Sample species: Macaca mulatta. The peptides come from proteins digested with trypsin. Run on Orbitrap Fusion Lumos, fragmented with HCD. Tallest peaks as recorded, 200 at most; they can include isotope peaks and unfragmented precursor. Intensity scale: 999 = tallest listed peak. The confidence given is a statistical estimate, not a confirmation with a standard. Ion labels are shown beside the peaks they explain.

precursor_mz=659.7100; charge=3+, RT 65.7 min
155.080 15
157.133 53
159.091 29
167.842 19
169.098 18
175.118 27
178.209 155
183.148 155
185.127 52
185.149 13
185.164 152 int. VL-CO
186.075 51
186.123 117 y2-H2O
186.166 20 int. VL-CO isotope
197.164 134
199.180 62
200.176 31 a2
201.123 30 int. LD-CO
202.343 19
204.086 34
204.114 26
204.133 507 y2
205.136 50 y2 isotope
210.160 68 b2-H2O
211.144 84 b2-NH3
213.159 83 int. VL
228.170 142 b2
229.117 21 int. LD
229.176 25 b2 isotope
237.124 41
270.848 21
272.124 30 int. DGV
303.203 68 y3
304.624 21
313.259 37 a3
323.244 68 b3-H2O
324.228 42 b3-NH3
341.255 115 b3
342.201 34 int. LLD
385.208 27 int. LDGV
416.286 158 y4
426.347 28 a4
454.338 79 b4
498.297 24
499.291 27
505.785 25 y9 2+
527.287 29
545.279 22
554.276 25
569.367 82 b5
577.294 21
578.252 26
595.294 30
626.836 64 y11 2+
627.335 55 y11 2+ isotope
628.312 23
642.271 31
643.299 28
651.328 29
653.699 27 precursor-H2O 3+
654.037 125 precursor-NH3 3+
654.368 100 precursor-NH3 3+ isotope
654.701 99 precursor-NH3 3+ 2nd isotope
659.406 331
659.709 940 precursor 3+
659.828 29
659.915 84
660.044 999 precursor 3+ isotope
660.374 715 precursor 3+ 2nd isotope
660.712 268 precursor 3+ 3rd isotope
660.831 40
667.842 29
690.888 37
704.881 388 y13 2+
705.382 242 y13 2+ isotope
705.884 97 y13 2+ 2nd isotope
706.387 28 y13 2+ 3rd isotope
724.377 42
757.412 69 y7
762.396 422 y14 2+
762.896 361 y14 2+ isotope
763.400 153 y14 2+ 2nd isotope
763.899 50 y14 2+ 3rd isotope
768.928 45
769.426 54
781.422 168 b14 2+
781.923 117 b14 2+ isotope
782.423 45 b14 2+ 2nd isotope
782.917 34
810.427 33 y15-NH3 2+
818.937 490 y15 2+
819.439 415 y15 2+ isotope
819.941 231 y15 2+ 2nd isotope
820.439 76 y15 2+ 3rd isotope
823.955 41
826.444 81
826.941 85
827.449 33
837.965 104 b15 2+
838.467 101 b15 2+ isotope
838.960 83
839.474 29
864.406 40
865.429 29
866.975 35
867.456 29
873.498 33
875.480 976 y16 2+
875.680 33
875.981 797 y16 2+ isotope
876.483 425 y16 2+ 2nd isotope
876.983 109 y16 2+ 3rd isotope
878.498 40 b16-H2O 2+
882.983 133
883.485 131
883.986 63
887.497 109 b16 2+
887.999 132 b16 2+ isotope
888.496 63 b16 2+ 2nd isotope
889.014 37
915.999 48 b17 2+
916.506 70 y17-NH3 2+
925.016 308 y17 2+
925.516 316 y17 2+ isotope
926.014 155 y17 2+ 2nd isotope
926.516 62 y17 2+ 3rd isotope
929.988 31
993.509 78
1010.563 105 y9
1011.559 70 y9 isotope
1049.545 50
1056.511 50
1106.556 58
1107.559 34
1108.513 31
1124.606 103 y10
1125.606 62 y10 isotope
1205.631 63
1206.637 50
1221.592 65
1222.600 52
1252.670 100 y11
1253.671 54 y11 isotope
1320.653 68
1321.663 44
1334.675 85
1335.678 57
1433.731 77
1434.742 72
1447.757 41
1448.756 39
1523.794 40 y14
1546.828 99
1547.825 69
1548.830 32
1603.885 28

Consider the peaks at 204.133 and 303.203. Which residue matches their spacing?
The step is 99.070; valine (V) has residue mass 99.068 and matches it.

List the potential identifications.
KVLLDGVQNPRPEDLVGK
Confidence: 0.99
Alternative assignments: -

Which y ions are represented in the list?
y2, y3, y4, y7, y9, y10, y11, y13, y14, y15, y16 and y17.

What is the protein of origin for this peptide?
Complement C3 (C3, H9EXI6), residues 305 to 322; number of other genes with the same peptide: 1.